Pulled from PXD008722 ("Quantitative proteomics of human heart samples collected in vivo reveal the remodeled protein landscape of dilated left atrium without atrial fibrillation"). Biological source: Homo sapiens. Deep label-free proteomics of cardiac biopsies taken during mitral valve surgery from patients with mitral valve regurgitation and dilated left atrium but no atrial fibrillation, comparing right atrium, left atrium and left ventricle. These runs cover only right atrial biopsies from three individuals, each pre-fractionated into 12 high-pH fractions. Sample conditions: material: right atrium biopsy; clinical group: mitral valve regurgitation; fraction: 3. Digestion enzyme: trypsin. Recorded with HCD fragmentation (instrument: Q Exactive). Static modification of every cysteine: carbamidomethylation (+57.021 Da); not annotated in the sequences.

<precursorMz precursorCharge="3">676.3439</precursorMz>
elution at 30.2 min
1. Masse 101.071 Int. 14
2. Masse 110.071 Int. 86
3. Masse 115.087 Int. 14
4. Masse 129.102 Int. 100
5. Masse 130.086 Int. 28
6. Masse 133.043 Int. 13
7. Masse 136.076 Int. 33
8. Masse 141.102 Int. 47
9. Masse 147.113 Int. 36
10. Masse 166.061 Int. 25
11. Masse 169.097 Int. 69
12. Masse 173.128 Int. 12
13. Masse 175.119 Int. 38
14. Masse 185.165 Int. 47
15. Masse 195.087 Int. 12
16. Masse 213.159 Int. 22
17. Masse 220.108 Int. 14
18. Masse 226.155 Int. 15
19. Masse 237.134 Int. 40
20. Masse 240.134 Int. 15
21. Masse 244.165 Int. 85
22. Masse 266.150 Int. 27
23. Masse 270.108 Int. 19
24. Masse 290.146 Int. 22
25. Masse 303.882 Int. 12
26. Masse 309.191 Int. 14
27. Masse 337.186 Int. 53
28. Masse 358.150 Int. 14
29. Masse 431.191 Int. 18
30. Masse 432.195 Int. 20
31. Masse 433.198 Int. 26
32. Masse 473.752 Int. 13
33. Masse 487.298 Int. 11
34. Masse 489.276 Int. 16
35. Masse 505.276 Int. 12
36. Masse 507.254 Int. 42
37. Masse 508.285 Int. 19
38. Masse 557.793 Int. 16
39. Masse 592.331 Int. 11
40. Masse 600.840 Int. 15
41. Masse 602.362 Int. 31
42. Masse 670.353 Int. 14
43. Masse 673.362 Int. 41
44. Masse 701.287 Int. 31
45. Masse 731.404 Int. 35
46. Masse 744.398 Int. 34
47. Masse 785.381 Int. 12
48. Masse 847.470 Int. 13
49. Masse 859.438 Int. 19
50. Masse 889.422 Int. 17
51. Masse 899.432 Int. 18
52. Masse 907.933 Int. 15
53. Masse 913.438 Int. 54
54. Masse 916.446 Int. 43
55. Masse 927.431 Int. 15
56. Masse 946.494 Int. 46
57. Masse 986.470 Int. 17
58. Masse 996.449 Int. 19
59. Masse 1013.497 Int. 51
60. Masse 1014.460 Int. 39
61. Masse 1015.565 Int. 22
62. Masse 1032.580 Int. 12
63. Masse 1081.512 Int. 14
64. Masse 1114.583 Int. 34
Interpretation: IVYGHLDDPASQEIERGK
Conf.: 90%
Precursor error: -1.0 ppm
Bonds covered: 7 of 17
Protein match: Aconitate hydratase, mitochondrial (ACO2, Q99798)
Protein positions: 69-86
Protein's organism: Homo sapiens
Measured neutral mass: 2026.010 Da
Residues the ladder does not order: I1-V2, Y3-D8, P9-A10, S11-Q12, E15-G17
Annotation: 147.113 y1 | 489.276 y4 | 602.362 y5 | 731.404 y6 | 946.494 y8 | 473.752 y8^2+ | 1114.583 y10 | 557.793 y10^2+ | 907.933 y16^2+ | 213.159 b2 | 913.438 b8 | 129.102 y1-18 | 130.086 y1-17 | 899.432 y16-17^2+ | 185.165 a2 | 358.150 int YGH | 101.071 Q immonium | 110.071 H immonium | 136.076 Y immonium